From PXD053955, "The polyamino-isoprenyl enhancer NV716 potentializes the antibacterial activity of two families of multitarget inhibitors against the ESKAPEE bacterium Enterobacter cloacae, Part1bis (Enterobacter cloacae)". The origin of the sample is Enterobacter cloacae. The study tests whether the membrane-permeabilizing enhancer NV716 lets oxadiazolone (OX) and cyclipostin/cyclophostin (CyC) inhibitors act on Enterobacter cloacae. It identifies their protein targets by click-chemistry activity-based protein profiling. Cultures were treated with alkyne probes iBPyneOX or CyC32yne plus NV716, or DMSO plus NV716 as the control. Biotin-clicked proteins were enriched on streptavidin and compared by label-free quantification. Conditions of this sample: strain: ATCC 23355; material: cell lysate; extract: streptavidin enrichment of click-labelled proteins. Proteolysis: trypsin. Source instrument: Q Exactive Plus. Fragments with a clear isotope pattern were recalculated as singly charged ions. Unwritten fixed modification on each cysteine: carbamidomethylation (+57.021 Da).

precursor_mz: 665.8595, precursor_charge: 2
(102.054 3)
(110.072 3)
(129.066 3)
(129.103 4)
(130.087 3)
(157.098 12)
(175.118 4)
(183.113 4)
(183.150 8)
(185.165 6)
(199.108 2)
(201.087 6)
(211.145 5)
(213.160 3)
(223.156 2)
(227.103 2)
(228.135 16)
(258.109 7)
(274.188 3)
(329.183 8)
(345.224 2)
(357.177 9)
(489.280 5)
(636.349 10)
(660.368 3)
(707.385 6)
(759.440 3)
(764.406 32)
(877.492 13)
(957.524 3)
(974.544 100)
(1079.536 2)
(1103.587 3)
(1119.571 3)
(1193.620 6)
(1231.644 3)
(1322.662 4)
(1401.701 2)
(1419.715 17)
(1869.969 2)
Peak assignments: y(1) +R at 175.118 | y(2) +V at 274.188 | y(4) +SQ at 489.280 | y(5) +F at 636.349 | y(6) +A at 707.385 | y(7) +G at 764.406 | y(8) +L at 877.492 | y(9) +P at 974.544 | y(10) +E at 1103.587 | y(12) +GA at 1231.644 | b(2) +VG at 157.098 | b(3) +A at 228.135 | b(4) +E at 357.177 | y(9)-NH3 at 957.524 | a(2) at 129.103 | a(4) at 329.183 | internal-GA at 129.066 | internal-PL-CO at 183.150 | internal-EP-CO at 199.108 | internal-AE at 201.087 | internal-PL at 211.145 | internal-EP at 227.103 | internal-GAE at 258.109 | imm E at 102.054
Candidate peptides:
  VGAEPLGAFSQVR - 0.99
Mods: none | Elemental formula: C59H95N17O18 | Error: +0.3 ppm | Matched intensity: 80% | Bond coverage: 11 of 12 | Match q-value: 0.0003 | Protein match: DNA ligase (ligA, A0A4Q2EBU4) | Location: 62-74 | Observed mass: 1329.704 Da | Stretches of unproven order: S10-Q11